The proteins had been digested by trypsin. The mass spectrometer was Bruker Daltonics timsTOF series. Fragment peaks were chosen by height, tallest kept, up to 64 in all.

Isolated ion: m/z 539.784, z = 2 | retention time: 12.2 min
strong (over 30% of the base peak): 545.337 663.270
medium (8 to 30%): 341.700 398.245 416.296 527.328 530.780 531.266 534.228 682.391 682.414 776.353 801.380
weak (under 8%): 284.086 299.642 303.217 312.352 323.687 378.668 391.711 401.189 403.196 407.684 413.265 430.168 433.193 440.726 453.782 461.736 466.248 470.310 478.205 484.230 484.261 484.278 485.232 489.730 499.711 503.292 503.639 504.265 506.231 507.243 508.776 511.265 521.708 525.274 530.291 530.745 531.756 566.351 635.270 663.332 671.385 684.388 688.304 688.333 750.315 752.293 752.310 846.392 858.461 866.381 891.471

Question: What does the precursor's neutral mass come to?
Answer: First m/z − 1.00728, then × 2: 1077.553 Da.

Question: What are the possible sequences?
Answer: {"(-17.03)-QGDIHELKR": "99%"}

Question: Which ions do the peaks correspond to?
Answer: 284.086 is b(3) | 303.217 is y(2) | 341.700 is y(5)^2 | 398.245 is y(6)^2 | 416.296 is y(3) | 506.231 is a(5) | 527.328 is y(4)-H2O | 530.780 is precursor-H2O^2 | 531.266 is precursor-NH3^2 | 534.228 is b(5) | 545.337 is y(4) | 663.270 is b(6) | 682.391 is y(5) | 776.353 is b(7)

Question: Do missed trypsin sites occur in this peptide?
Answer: 1 in total, after K8.